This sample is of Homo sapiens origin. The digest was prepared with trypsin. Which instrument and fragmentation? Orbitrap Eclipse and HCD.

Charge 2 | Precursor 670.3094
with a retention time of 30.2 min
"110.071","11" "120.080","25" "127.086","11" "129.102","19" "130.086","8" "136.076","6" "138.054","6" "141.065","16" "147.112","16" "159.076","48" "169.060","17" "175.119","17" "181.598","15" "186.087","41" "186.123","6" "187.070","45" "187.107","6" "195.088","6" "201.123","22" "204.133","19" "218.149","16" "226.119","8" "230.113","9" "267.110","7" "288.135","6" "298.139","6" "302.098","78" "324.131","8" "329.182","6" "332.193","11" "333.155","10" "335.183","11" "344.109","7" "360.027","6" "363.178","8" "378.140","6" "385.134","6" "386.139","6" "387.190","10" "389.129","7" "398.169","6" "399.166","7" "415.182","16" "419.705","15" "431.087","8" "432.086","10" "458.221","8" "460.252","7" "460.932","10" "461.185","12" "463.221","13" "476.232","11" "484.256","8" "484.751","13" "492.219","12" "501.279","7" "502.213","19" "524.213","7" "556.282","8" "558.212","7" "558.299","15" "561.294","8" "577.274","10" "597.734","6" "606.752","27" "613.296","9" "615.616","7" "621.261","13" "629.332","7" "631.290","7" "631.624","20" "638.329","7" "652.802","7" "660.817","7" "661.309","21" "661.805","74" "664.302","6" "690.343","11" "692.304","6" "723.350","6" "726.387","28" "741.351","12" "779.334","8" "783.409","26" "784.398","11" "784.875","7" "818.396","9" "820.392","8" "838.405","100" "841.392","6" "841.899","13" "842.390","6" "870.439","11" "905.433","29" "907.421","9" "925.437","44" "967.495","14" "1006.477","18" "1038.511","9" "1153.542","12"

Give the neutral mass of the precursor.
That works out to 1338.604 Da: (m/z − 1.00728) × 2.

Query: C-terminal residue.
The residue is lysine (K).

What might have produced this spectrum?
{"DADLSPAGHEEAK": 0.99}

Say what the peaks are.
838.405 (y8) | 302.098 (b3) | 159.076 (a2) | 187.070 (b2) | 925.437 (y9) | 201.123 (y2-NH3) | 661.309 (parent-H2O++) | 129.102 (y1-H2O) | 502.213 (b5) | 169.060 (b2-H2O) | 218.149 (y2) | 147.112 (y1) | 415.182 (b4) | 419.705 (y8++) | 463.221 (y9++) | 621.261 (internal-PAGHEE) | 741.351 (y7) | 492.219 (internal-PAGHE) | 1153.542 (y11) | 476.232 (y4) | 110.071 (immonium H) | 577.274 (y11++) | 907.421 (y9-H2O) | 613.296 (y5) | 1038.511 (y10) | 458.221 (y4-H2O) | 130.086 (y1-NH3) | 363.178 (internal-PAGH) | 820.392 (y8-H2O) | 226.119 (internal-PAG) | 324.131 (internal-GHE) | 267.110 (internal-HE) | 329.182 (y3-H2O) | 195.088 (internal-GH)

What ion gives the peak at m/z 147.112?
The ion y1 accounts for m/z 147.112: the last residue (K), charge 1+.

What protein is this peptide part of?
Probable phosphoglycerate mutase 4 (PGAM4, Q8N0Y7), residues 27 to 39; number of other genes with the same peptide: 1.